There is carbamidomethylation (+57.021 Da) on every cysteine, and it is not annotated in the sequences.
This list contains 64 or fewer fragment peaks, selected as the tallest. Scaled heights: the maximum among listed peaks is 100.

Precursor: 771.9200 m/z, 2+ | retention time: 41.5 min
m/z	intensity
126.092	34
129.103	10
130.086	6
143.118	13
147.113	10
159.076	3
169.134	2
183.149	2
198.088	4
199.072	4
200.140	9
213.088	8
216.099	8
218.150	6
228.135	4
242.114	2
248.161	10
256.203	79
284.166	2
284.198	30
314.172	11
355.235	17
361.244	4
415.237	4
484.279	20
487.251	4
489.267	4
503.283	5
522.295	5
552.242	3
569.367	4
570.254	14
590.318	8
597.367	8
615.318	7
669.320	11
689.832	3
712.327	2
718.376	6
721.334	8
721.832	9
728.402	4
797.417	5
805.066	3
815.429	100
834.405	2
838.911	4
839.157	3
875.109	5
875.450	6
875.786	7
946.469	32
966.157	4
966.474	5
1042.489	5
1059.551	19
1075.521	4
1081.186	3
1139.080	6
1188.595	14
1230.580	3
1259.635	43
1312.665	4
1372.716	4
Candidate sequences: {"K[+42.0106]IAELMPGASGAEVK": "likely, 75%", "[+42.0106]-KIAELMPGASGAEVK": "long shot, 20%"}
Protein: 26S proteasome regulatory subunit 8 (PSMC5, P62195); Residues: 346-360; Protein's organism: Homo sapiens; Neutral mass: 1541.825 Da
Fragment assignments (top candidate): Imm-K(ac)-NH3 at 126.092, y1-H2O at 129.103, y1-NH3 at 130.086, a1 at 143.118, y1 at 147.113, int. AS at 159.076, int. GAS-H2O at 198.088, int. GAS at 216.099, a2 at 256.203, b2 at 284.198, int. IAE at 314.172, b3 at 355.235, b4 at 484.279, y5 at 503.283, a5 at 569.367, y6 at 590.318, b5 at 597.367, y8 at 718.376, b6 at 728.402, y9-H2O at 797.417, y9 at 815.429, y10 at 946.469, y11 at 1059.551, y12 at 1188.595, y13 at 1259.635, y14 at 1372.716

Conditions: The analysed material came from Homo sapiens. enzyme=trypsin. The experiment used HCD for fragmentation.